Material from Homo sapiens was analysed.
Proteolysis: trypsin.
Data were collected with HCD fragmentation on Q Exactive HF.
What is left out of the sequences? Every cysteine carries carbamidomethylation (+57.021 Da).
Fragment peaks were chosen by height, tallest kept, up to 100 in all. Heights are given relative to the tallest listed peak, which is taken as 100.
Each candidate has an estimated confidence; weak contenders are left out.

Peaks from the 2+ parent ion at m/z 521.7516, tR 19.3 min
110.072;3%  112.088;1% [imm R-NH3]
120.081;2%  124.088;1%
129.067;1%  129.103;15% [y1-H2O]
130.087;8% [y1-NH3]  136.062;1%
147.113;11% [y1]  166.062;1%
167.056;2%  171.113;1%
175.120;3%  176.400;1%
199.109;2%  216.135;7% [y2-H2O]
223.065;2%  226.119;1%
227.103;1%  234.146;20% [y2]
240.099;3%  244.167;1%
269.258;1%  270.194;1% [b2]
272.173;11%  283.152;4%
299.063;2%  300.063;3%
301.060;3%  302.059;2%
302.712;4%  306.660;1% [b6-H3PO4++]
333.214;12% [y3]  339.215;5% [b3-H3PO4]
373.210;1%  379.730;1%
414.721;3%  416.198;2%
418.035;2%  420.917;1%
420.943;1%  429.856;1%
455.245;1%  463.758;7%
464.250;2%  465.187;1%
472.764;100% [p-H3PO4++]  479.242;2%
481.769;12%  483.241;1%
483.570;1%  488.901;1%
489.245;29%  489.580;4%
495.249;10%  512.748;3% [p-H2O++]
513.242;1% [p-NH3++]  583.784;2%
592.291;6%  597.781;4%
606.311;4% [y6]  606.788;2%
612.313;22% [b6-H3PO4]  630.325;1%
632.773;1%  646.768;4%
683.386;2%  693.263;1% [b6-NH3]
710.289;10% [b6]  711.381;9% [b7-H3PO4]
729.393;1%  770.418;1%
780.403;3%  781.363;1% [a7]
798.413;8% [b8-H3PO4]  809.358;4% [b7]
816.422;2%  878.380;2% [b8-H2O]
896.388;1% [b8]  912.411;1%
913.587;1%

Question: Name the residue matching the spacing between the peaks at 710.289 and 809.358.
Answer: Gap 99.069: valine (V), residue mass 99.068.

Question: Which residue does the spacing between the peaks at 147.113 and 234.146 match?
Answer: The gap amounts to 87.033; the matching residue is serine (S) at residue mass 87.032.

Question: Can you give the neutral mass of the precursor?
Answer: A neutral mass of 1041.489 Da follows from (m/z − 1.00728) × 2.

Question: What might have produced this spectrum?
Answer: RLS[Phospho]SADVSK (probable, 95%)

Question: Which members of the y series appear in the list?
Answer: y1, y2, y3 and y6.

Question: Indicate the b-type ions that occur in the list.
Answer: b2, b6, b7 and b8.

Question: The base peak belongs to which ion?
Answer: Ion: p-H3PO4++. m/z: 472.764. Corresponds to the whole peptide after loss of phosphoric acid.